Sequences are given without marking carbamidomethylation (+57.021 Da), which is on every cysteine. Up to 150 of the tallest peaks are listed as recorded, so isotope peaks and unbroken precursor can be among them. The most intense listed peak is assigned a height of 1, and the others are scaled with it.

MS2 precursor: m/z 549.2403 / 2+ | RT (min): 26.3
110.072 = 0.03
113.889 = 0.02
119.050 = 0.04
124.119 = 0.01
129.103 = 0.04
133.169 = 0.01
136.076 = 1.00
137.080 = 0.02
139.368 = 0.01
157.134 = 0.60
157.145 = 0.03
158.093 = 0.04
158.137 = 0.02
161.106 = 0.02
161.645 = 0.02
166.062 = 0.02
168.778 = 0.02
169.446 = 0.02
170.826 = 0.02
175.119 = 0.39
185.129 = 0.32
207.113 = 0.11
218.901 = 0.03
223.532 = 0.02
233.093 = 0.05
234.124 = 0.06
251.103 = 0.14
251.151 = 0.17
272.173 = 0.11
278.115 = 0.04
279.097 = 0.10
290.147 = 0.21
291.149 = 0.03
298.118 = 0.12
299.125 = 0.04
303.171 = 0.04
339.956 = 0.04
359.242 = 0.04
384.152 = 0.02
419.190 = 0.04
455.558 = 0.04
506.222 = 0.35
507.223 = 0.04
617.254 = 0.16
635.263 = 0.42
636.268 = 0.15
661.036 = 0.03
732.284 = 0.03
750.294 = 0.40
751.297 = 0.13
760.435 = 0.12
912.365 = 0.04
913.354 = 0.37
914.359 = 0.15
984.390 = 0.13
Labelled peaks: 136.08 is imm Y, 137.08 is imm Y M+1, 157.13 is a_2, 158.09 is y_1-NH3, 158.14 is a_2 M+1, 175.12 is y_1, 185.13 is b_2, 251.10 is internal YN[Deamidated]-CO, 279.10 is internal YN[Deamidated], 290.15 is y_2, 291.15 is y_2 M+1, 419.19 is y_3, 506.22 is y_4, 507.22 is y_4 M+1, 617.25 is y_5-H2O, 635.26 is y_5, 636.27 is y_5 M+1, 732.28 is y_6-H2O, 750.29 is y_6, 751.30 is y_6 M+1, 913.35 is y_7, 914.36 is y_7 M+1, 984.39 is y_8
Sequence: LAYN[Deamidated]ESEDR [99%]
PTMs: deamidation on N4; Error: -1.1 ppm; Bond coverage: 8 of 8; Protein match: Calcium/calmodulin-dependent protein kinase kinase 1 (CAMKK1, Q8N5S9); Precursor neutral mass: 1096.466 Da; Stretches of unproven order: none

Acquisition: Biological source: Homo sapiens. Digestion enzyme: trypsin. Fragmentation = HCD.